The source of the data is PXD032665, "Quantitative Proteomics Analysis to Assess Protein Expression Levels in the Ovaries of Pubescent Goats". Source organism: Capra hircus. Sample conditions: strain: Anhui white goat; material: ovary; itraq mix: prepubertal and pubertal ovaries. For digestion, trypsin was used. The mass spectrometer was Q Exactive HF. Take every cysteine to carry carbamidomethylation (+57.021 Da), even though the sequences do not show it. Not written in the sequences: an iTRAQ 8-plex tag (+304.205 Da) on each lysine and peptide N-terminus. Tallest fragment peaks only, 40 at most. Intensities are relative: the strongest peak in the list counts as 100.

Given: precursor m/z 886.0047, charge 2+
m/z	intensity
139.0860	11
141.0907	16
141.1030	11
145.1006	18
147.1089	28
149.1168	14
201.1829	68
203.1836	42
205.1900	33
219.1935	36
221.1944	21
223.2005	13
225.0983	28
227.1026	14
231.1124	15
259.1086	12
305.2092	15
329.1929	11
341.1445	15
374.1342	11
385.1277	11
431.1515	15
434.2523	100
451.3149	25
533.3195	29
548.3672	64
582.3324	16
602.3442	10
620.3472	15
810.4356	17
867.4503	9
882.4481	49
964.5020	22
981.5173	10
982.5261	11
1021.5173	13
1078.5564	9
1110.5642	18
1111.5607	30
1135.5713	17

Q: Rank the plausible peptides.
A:
- EVSFDVELPK | 99%

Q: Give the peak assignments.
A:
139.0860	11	?
141.0907	16	?
141.1030	11	?
145.1006	18	?
147.1089	28	?
149.1168	14	?
201.1829	68	?
203.1836	42	?
205.1900	33	?
219.1935	36	?
221.1944	21	?
223.2005	13	?
225.0983	28	?
227.1026	14	?
231.1124	15	?
259.1086	12	?
305.2092	15	tag ion
329.1929	11	?
341.1445	15	?
374.1342	11	?
385.1277	11	?
431.1515	15	?
434.2523	100	b1
451.3149	25	y1
533.3195	29	b2
548.3672	64	y2
582.3324	16	?
602.3442	10	b3-H2O
620.3472	15	b3
810.4356	17	?
867.4503	9	?
882.4481	49	b5
964.5020	22	?
981.5173	10	b6
982.5261	11	b6+i
1021.5173	13	?
1078.5564	9	?
1110.5642	18	b7
1111.5607	30	?
1135.5713	17	?

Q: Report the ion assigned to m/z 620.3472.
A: m/z 620.3472 = b3; the first 3 residues (EVS), charge 1+.